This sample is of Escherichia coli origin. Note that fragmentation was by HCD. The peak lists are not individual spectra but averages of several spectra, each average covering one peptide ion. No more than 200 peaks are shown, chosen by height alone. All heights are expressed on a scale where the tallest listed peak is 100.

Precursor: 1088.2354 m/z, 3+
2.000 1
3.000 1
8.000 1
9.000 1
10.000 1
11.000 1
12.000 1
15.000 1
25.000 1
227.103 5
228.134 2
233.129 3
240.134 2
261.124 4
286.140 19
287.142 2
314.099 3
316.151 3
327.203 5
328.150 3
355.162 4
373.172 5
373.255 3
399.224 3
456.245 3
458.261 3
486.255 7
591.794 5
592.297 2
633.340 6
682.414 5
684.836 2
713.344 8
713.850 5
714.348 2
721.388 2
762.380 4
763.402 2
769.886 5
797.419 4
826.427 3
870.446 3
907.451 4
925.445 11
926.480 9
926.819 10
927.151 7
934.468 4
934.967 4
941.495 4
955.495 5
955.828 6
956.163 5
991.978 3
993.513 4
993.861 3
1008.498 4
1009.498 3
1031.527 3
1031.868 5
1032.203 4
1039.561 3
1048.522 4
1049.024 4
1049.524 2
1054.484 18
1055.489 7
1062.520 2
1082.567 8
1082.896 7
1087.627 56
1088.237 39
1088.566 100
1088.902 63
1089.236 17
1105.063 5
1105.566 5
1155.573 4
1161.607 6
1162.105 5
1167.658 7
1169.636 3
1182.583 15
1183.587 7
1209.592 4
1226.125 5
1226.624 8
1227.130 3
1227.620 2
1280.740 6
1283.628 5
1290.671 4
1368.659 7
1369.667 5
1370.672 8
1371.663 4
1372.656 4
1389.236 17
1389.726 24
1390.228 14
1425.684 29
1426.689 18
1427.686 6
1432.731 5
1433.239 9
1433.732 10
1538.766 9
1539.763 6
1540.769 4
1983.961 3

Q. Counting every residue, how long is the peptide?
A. Its length is 28 residues.

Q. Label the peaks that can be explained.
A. 286.140 = b3, 287.142 = b3 isotope, 316.151 = int(DLS), 327.203 = int(PTK), 373.255 = y3, 399.224 = b4, 456.245 = int(PTKE), 458.261 = a5, 486.255 = b5, 591.794 = y9^2+, 592.297 = y9^2+ isotope, 633.340 = y5, 682.414 = int(PTKELL), 684.836 = y10^2+, 713.344 = y11^2+, 713.850 = y11^2+ isotope, 714.348 = y11^2+ 2nd isotope, 762.380 = y6, 769.886 = y12^2+, 797.419 = b15-H2O^2+, 826.427 = y13^2+, 925.445 = y7, 934.468 = y15^2+, 934.967 = y15^2+ isotope, 941.495 = b9, 991.978 = y16^2+, 1031.527 = y26^3+, 1031.868 = y26^3+ isotope, 1032.203 = y26^3+ 2nd isotope, 1048.522 = y17^2+, 1049.024 = y17^2+ isotope, 1049.524 = y17^2+ 2nd isotope, 1054.484 = y8, 1055.489 = y8 isotope, 1082.567 = prec-NH3^3+, 1082.896 = prec-NH3^3+ isotope, 1088.237 = prec^3+, 1088.566 = prec^3+ isotope, 1088.902 = prec^3+ 2nd isotope, 1089.236 = prec^3+ 3rd isotope, 1105.063 = y18^2+, 1105.566 = y18^2+ isotope, 1161.607 = y19^2+, 1162.105 = y19^2+ isotope, 1167.658 = b11, 1169.636 = b21^2+, 1182.583 = y9, 1183.587 = y9 isotope, 1226.125 = y20^2+, 1226.624 = y20^2+ isotope, 1227.130 = y20^2+ 2nd isotope, 1227.620 = y20^2+ 3rd isotope, 1280.740 = b12, 1368.659 = y10, 1369.667 = y10 isotope, 1389.236 = y23^2+, 1389.726 = y23^2+ isotope, 1390.228 = y23^2+ 2nd isotope, 1425.684 = y11, 1426.689 = y11 isotope, 1427.686 = y11 2nd isotope, 1432.731 = y24^2+, 1433.239 = y24^2+ isotope, 1433.732 = y24^2+ 2nd isotope, 1538.766 = y12, 1539.763 = y12 isotope, 1540.769 = y12 2nd isotope

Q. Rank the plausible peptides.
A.
- GLDLSPTKELLIDESLIGWKEYEMEVVR (99%)